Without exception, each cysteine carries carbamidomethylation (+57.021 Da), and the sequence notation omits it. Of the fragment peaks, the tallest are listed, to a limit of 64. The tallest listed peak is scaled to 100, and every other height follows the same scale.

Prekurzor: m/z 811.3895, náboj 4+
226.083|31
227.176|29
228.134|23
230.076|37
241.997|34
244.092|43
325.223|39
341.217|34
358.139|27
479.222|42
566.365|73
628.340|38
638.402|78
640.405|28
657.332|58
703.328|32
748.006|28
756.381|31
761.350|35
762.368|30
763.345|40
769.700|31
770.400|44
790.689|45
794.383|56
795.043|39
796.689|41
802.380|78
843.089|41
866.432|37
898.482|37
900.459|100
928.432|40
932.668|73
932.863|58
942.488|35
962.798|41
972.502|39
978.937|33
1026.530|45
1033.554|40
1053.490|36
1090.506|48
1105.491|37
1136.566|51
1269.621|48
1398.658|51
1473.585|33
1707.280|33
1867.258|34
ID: NDQDSSPVKPCYLNILENEQQLNSATHK (prob. 90%)
Modifications: only the fixed ones; Calculated mass: 3241.5310 Da; Precursor mass error: -0.6 ppm; Matched intensity: 25%; Protein's organism: Mus musculus; Measured neutral mass: 3241.529 Da; Order taken from the database: N1-D2, D4-K9, P10-I15, N18-E19, N23-K28
Marked peaks: 230.076 b2, 325.223 int PVK, 341.217 int LNI, 358.139 b3, 657.332 y6, 756.381 y13^2, 770.400 y7, 898.482 y8, 978.937 b17-NH3^2, 1026.530 y9, 1136.566 y19^2, 1269.621 y11, 1398.658 y12

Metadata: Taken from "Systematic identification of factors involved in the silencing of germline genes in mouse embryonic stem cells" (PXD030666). Organism of origin: Mus musculus. Sample details: material: embryonic stem cells; genotype: Usp7 knockout; treatment: anti-USP7 immunoprecipitation; extract: USP7 immunoprecipitate. The proteins were cleaved with trypsin. The instrument was Q Exactive Plus.